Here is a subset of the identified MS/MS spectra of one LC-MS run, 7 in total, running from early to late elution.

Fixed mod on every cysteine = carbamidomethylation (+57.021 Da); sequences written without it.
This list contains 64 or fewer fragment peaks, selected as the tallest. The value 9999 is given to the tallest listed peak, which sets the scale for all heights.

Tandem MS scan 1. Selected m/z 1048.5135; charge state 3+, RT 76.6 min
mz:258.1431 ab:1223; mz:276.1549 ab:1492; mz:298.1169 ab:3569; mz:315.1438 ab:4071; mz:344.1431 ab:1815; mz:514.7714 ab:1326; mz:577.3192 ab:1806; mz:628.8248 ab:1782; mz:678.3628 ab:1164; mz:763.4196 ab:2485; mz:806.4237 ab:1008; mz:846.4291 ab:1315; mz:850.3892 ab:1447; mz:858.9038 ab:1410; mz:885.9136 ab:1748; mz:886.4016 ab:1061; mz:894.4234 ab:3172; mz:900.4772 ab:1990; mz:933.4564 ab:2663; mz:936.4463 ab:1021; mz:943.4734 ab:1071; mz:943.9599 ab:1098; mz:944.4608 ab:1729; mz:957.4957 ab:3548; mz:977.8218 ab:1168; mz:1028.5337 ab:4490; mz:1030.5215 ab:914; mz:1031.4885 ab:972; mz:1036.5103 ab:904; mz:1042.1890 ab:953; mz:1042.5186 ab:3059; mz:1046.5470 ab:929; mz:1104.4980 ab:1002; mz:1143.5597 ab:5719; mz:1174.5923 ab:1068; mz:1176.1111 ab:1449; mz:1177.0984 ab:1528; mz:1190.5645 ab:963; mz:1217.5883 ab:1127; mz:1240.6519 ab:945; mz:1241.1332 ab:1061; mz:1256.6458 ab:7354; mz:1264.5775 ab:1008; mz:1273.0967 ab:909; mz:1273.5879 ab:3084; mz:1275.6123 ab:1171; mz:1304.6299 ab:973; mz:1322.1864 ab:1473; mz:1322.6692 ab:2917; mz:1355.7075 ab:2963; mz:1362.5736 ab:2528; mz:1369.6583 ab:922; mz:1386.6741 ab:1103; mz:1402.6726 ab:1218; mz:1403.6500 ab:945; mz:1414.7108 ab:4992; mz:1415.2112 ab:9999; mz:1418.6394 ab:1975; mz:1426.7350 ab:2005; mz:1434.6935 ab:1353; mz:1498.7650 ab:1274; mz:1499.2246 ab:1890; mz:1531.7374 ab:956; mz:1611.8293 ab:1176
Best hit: WQGQYEGLRGQDLGQAVLDAGHSVSTLEK at M+1
Confidence: probable, 90%
Competing matches: none
Modifications: none | Source protein: Laminin subunit alpha-5 (LAMA5, O15230) | Species: Homo sapiens
Matched peaks: {"y2-H2O": 258.1431, "y2": 276.1549, "b2-NH3": 298.1169, "b2": 315.1438, "y10²⁺": 514.7714, "y5": 577.3192, "y12²⁺": 628.8248, "y13²⁺": 678.3628, "y7": 763.4196, "y16²⁺": 806.4237, "b15-NH3²⁺": 850.3892, "b15²⁺": 858.9038, "b16-NH3²⁺": 885.9136, "b16²⁺": 894.4234, "y8": 900.4772, "y27³⁺": 943.4734, "b17²⁺": 943.9599, "b17²⁺ 13C": 944.4608, "y9": 957.4957, "y10": 1028.5337, "prec-H2O³⁺": 1042.1890, "prec-NH3³⁺": 1042.5186, "y11": 1143.5597, "y23²⁺": 1176.1111, "b22²⁺": 1190.5645, "y24²⁺": 1240.6519, "y12": 1256.6458, "y25²⁺": 1322.1864, "y13": 1355.7075, "y27²⁺": 1414.7108, "y27²⁺ 13C": 1415.2112, "b12": 1418.6394, "y14": 1426.7350, "b13": 1531.7374, "y16": 1611.8293}

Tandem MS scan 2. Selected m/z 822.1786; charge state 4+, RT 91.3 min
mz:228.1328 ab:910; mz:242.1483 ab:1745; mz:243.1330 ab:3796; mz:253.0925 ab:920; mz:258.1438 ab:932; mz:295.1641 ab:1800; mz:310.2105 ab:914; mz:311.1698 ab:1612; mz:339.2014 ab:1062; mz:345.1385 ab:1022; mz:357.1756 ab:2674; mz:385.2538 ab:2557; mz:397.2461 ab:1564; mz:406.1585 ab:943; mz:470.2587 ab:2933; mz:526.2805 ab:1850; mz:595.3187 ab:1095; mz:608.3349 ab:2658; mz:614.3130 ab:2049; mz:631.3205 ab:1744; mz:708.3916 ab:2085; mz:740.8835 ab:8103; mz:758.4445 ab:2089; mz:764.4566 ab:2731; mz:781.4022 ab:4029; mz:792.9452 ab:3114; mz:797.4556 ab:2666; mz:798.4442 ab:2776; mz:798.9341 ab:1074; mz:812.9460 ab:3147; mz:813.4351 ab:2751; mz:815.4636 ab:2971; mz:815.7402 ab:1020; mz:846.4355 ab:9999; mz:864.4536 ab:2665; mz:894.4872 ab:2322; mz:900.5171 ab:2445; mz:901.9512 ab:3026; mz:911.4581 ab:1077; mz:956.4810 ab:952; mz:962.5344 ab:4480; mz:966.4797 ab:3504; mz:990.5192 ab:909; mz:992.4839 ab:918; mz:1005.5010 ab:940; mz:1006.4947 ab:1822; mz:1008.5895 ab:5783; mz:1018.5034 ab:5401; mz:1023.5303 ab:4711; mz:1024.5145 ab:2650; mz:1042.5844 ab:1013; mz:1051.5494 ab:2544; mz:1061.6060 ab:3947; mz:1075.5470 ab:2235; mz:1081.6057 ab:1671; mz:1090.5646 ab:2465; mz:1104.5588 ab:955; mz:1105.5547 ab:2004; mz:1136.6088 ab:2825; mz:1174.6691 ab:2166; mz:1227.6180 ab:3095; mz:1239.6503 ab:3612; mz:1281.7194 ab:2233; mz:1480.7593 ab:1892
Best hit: GPTSEPLVIELISQEPNPGVHYEYHLPLR at M+1
Confidence: probable, 90%
Competing matches: none
Modifications: none | Source protein: Papilin (PAPLN, O95428) | Species: Homo sapiens
Matched peaks: {"a3": 228.1328, "internal PLV": 310.2105, "internal SQE": 345.1385, "y3": 385.2538, "y9²⁺": 614.3130, "y12²⁺": 740.8835, "b8": 781.4022, "y14²⁺": 846.4355, "b9": 894.4872, "y15-H2O²⁺": 901.9512, "y17²⁺": 1018.5034, "b10": 1023.5303, "y8": 1090.5646, "b11": 1136.6088, "y9": 1227.6180, "y12": 1480.7593}

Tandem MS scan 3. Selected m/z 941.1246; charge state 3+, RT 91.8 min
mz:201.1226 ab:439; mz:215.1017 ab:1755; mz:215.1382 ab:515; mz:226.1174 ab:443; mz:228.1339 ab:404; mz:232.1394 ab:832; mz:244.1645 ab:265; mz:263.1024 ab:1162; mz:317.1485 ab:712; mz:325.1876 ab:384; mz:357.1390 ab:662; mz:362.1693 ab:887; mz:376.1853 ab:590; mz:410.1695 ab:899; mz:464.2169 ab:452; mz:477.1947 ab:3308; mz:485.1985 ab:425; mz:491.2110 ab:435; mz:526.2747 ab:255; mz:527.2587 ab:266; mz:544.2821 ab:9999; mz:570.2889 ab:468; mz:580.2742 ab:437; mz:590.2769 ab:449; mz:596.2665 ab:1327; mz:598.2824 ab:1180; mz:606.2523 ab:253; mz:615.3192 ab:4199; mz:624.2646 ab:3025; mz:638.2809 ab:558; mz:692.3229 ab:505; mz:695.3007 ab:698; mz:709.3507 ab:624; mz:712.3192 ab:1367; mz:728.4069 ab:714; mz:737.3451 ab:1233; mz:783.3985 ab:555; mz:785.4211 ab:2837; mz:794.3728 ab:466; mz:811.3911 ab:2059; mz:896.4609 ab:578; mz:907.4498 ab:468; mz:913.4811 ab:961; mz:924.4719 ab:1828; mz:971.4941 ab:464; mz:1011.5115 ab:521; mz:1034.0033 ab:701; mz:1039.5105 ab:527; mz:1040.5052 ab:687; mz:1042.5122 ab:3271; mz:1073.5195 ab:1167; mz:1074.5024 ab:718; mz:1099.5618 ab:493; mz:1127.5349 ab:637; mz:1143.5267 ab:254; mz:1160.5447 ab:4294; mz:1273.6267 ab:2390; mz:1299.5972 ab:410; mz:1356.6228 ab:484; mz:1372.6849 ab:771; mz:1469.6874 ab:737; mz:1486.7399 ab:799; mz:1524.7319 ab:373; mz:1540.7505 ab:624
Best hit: DVFDFIPGSDQLNVISCQGLAPSQGR at M+1
Confidence: probable, 90%
Competing matches: none
Modifications: only the fixed ones | Source protein: Collagen alpha-1(VI) chain (COL6A1, P12109) | Species: Homo sapiens
Matched peaks: {"internal IS": 201.1226, "b2": 215.1017, "internal LN": 228.1339, "y2": 232.1394, "internal FD": 263.1024, "internal PGSD": 357.1390, "b3": 362.1693, "internal DFI": 376.1853, "internal FDF": 410.1695, "b4": 477.1947, "internal PGSDQ": 485.1985, "y5-H2O": 526.2747, "y5-NH3": 527.2587, "y5": 544.2821, "a5": 596.2665, "internal PGSDQL": 598.2824, "b5-H2O": 606.2523, "y6": 615.3192, "b5": 624.2646, "a6": 709.3507, "y7": 728.4069, "b6": 737.3451, "y8": 785.4211, "y9-NH3": 896.4609, "y9": 913.4811, "y20-NH3²⁺": 1034.0033, "y20²⁺": 1042.5122, "y10": 1073.5195, "y11-NH3": 1143.5267, "y11": 1160.5447, "y12": 1273.6267, "y13": 1372.6849, "y14": 1486.7399}

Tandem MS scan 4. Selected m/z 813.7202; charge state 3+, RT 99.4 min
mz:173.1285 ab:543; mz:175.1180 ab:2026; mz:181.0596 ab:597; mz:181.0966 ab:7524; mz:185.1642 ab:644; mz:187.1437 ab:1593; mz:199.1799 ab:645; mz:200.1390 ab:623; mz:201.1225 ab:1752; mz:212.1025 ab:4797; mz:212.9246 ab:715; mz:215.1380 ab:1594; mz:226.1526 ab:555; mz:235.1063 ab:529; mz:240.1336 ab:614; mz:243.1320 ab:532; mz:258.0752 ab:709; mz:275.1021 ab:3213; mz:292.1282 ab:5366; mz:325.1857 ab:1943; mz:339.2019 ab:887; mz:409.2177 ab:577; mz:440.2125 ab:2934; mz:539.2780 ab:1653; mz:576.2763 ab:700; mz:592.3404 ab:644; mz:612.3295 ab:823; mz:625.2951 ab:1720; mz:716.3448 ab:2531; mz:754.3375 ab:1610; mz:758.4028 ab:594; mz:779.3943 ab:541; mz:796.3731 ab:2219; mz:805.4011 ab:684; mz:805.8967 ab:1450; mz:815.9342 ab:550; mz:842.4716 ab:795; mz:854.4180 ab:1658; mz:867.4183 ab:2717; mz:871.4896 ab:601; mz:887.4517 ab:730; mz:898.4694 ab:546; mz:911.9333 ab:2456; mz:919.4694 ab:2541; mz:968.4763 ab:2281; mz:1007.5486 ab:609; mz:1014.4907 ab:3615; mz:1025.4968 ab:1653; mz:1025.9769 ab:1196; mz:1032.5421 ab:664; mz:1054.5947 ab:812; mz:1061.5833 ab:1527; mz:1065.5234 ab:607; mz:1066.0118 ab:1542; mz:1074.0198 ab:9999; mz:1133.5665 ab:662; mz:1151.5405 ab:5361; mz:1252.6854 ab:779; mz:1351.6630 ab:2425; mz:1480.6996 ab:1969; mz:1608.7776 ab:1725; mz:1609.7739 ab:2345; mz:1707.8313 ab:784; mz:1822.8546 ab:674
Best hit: YQPNIDVQESIHFLESEFSR at M+1
Confidence: probable, 85%
Competing matches: none
Modifications: none | Source protein: CD109 antigen (CD109, Q6YHK3) | Species: Homo sapiens
Matched peaks: {"internal SI-CO": 173.1285, "y1": 175.1180, "internal SI": 201.1225, "internal PN": 212.1025, "internal LE-CO": 215.1380, "internal FS": 235.1063, "internal LE": 243.1320, "b2-NH3": 275.1021, "b2": 292.1282, "internal PNI": 325.1857, "y3": 409.2177, "internal PNID": 440.2125, "internal PNIDV": 539.2780, "y9²⁺": 576.2763, "y5": 625.2951, "y18³⁺": 716.3448, "y6": 754.3375, "y13-NH3²⁺": 796.3731, "y14²⁺": 854.4180, "y7": 867.4183, "y15²⁺": 911.9333, "y16²⁺": 968.4763, "y8": 1014.4907, "y17²⁺": 1025.4968, "y18²⁺": 1074.0198, "y9": 1151.5405, "y11": 1351.6630, "y12": 1480.6996, "y13": 1608.7776, "y13 13C": 1609.7739, "y14": 1707.8313, "y15": 1822.8546}

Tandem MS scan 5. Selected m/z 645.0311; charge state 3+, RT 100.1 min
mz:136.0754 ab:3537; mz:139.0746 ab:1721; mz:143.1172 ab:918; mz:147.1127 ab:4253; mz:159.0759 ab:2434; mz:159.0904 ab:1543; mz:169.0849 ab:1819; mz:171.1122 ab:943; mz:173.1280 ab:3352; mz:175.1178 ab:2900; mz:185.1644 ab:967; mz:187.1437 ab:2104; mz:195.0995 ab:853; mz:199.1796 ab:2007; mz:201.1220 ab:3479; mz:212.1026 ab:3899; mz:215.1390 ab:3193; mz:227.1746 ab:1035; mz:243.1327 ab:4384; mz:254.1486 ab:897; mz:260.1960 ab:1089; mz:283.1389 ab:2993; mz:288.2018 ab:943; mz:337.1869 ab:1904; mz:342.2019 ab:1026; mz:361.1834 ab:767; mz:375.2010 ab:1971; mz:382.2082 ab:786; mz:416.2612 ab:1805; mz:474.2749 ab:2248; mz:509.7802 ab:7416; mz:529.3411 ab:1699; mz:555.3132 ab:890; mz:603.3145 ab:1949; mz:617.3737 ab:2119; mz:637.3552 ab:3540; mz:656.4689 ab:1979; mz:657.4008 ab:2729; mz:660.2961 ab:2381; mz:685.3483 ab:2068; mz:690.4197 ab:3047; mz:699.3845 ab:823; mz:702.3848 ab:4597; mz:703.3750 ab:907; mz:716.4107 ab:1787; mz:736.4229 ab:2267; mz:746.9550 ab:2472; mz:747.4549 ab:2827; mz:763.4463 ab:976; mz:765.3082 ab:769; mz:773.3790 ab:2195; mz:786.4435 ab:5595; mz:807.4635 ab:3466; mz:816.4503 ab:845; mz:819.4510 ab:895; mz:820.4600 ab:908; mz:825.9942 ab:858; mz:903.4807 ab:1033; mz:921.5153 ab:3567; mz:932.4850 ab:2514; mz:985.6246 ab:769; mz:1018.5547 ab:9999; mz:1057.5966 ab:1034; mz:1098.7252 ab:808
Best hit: IEVVNFLVPNAVYDIVK at M+1
Confidence: probable, 90%
Competing matches: none
Modifications: none | Source protein: Erlin-2 (ERLIN2, O94905) | Species: Homo sapiens
Matched peaks: {"imm. Y": 136.0754, "y1": 147.1127, "a2": 215.1390, "b2": 243.1327, "internal PNA": 283.1389, "b3": 342.2019, "internal NFL": 375.2010, "internal VPNA": 382.2082, "y9²⁺": 509.7802, "b5": 555.3132, "y5": 637.3552, "internal PNAVYD": 660.2961, "b6-NH3": 685.3483, "b6": 702.3848, "y6": 736.4229, "y7": 807.4635, "y9": 1018.5547}

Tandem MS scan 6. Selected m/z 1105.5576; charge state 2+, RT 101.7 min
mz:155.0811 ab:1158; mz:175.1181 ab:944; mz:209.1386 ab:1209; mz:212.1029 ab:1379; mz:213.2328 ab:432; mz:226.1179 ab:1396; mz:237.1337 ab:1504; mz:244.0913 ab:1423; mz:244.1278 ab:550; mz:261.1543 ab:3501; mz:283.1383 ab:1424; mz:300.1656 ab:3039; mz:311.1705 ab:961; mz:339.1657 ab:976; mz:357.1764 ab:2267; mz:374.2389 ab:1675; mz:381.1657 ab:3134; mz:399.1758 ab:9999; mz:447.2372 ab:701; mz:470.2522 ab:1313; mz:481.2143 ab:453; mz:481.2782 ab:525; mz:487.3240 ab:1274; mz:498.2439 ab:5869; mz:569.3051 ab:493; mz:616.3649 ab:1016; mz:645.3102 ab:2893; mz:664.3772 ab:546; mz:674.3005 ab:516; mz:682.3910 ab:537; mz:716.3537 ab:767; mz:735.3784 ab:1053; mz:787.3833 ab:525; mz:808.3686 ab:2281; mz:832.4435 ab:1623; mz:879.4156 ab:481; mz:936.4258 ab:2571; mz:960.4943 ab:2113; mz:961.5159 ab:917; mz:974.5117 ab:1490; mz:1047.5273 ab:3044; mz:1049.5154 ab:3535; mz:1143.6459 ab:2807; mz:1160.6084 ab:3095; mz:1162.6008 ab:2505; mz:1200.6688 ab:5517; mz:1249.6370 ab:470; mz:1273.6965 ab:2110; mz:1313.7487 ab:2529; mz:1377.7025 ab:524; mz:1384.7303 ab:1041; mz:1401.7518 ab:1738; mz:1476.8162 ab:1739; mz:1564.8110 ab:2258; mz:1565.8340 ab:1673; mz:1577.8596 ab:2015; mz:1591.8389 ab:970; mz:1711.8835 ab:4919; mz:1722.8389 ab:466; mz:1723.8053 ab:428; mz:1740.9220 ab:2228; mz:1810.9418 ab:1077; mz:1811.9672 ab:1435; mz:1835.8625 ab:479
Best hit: NFHVFYQLLSGASEELLNK at M+1
Confidence: probable, 90%
Competing matches: none
Modifications: none | Source protein: Unconventional myosin-Ib (MYO1B, O43795) | Species: Homo sapiens
Matched peaks: {"internal HV-CO": 209.1386, "internal HV": 237.1337, "y2-NH3": 244.1278, "y2": 261.1543, "y3": 374.2389, "b3-H2O": 381.1657, "b3": 399.1758, "a4": 470.2522, "b4-NH3": 481.2143, "y4": 487.3240, "b4": 498.2439, "y5": 616.3649, "b5": 645.3102, "b6": 808.3686, "y7": 832.4435, "b7": 936.4258, "y9": 960.4943, "y17²⁺": 974.5117, "y10": 1047.5273, "b8": 1049.5154, "y11": 1160.6084, "b9": 1162.6008, "b10": 1249.6370, "y12": 1273.6965, "b12": 1377.7025, "y13-NH3": 1384.7303, "y13": 1401.7518, "y14": 1564.8110, "y15": 1711.8835, "y16": 1810.9418}

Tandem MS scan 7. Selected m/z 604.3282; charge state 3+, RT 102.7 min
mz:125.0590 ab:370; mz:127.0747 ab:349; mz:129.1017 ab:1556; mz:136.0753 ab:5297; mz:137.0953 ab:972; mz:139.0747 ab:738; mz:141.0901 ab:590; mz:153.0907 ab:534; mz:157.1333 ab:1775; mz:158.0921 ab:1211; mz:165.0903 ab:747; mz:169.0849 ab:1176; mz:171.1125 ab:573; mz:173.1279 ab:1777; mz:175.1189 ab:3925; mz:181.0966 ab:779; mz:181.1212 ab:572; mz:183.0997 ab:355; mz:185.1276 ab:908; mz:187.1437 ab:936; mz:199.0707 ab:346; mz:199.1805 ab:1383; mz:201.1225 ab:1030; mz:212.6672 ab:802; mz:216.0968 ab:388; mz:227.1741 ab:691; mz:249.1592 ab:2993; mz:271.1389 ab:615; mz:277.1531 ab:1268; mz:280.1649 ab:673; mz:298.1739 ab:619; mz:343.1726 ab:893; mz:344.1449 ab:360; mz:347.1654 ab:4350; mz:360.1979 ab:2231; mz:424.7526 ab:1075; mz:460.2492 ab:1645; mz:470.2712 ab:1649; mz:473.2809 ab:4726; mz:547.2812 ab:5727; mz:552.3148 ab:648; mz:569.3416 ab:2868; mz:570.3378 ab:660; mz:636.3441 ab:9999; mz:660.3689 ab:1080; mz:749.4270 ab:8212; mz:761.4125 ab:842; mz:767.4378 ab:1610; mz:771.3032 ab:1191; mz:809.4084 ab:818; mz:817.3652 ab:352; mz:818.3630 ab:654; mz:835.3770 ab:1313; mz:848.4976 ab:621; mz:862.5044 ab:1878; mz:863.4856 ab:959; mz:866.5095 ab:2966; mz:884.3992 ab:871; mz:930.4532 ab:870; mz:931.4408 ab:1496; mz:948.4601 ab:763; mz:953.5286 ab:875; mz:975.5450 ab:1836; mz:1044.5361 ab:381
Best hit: LYNTLDDLLLYINAR at M+1
Confidence: probable, 90%
Competing matches: none
Modifications: none | Source protein: Olfactomedin-4 (OLFM4, Q6UX06) | Species: Homo sapiens
Matched peaks: {"imm. Y": 136.0753, "y1-NH3": 158.0921, "y1": 175.1189, "internal LL-CO": 199.1805, "internal NT": 216.0968, "internal LL": 227.1741, "a2": 249.1592, "b2": 277.1531, "y3-NH3": 343.1726, "internal LDD": 344.1449, "y3": 360.1979, "y4": 473.2809, "y5": 636.3441, "y6": 749.4270, "b7-H2O": 817.3652, "b7-H2O 13C": 818.3630, "b7": 835.3770, "y7": 862.5044, "b8-H2O": 930.4532, "b8-NH3": 931.4408, "b8": 948.4601}

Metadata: Sample from Homo sapiens. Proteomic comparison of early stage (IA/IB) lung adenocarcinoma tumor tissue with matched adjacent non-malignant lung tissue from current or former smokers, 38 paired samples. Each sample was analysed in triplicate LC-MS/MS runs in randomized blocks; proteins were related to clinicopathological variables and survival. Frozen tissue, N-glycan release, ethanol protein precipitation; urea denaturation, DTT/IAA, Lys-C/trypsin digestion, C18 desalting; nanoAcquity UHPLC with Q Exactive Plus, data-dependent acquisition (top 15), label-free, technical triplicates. Sample details: material: lung tissue; clinical group: lung adenocarcinoma tumor; method: nanoLC-MS/MS, Q Exactive Plus, data-dependent, label-free. Peptides were generated by digestion with trypsin. The fragments were produced by HCD.